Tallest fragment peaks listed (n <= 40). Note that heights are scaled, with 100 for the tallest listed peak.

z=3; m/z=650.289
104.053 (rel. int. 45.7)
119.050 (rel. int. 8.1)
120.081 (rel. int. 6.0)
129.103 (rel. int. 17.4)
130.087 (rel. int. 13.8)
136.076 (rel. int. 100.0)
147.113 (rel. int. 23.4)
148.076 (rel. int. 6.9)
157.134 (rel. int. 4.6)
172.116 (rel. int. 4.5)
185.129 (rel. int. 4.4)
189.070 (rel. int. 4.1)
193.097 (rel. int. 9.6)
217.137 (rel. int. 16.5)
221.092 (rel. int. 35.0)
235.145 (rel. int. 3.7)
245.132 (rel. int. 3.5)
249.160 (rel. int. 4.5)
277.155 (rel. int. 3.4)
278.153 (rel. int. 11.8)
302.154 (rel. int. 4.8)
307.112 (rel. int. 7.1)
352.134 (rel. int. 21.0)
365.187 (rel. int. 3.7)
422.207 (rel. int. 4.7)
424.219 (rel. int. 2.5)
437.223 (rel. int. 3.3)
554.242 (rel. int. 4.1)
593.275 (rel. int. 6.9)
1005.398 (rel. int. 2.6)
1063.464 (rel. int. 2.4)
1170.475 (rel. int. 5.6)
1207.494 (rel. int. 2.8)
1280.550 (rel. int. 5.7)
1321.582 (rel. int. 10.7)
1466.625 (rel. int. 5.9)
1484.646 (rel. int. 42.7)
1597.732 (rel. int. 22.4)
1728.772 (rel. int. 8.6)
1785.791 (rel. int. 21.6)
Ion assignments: y1 +K 147.113, y2 +M 278.153, y3 +S 365.187, y4 +G 422.207, y6 +GN 593.275, y10²⁺ 554.242, y12 +VD 1321.582, y13 +Y 1484.646, y14 +I 1597.732, y15 +M 1728.772, y16 +G 1785.791, b2 +YG 221.092, b3 +M 352.134, y1-H2O 129.103, y1-NH3 130.087, y13-H2O 1466.625, a2 193.097, int GM 189.070, int MI-CO 217.137, int MI 245.132, int IY-CO 249.160, int IY 277.155, int GMI 302.154, imm M 104.053, imm Y 136.076
Call: YGMIYVDRDNEGNGSMK
Estimated probability: 0.99
Next best: nothing close
Mods: none | Formula: C81H125N23O29S2 | Monoisotopic mass: 1947.8455 Da | Protein match: Aryl-phospho-beta-D-glucosidase BglA (bglA, P42973) | Location: 442-458 | Measured neutral mass: 1947.845 Da | Residues whose order the peaks leave open: V6-D7, R8-E11, G12-N13

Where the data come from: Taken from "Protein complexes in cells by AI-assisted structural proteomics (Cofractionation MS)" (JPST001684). Sample origin: Bacillus subtilis subsp. subtilis str. 168. Sample details: strain: 168. The digesting enzyme was trypsin. The instrument used was Q Exactive.